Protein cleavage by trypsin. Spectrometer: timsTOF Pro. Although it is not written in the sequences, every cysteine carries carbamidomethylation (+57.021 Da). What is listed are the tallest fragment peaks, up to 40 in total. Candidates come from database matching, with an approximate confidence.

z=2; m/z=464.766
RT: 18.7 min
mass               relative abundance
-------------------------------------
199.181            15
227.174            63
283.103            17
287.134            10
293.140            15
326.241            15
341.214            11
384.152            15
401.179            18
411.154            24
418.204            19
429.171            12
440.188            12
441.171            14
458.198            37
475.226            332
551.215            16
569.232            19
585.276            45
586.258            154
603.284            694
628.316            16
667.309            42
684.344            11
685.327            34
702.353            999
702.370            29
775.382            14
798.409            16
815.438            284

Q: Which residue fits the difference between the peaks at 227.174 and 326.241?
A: With a residue mass of 99.068, valine (V) matches the gap of 99.067.

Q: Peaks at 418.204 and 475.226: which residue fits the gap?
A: The gap amounts to 57.022; the matching residue is glycine (G) at residue mass 57.021.

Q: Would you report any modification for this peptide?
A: None.

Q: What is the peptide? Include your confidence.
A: ILVQGNER 99%

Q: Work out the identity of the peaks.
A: a2 at 199.181, b2 at 227.174, y2-NH3 at 287.134, y5-H2O^2 at 293.140, b3 at 326.241, y3-NH3 at 401.179, y3 at 418.204, internal-QGNE at 429.171, y4-NH3 at 458.198, y4 at 475.226, y5-H2O at 585.276, y5-NH3 at 586.258, y5 at 603.284, y6-H2O at 684.344, y6-NH3 at 685.327, y6 at 702.353, y7-NH3 at 798.409, y7 at 815.438

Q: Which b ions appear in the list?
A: b2 and b3.

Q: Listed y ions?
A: y3, y4, y5, y6 and y7.

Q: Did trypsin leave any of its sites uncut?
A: There are none.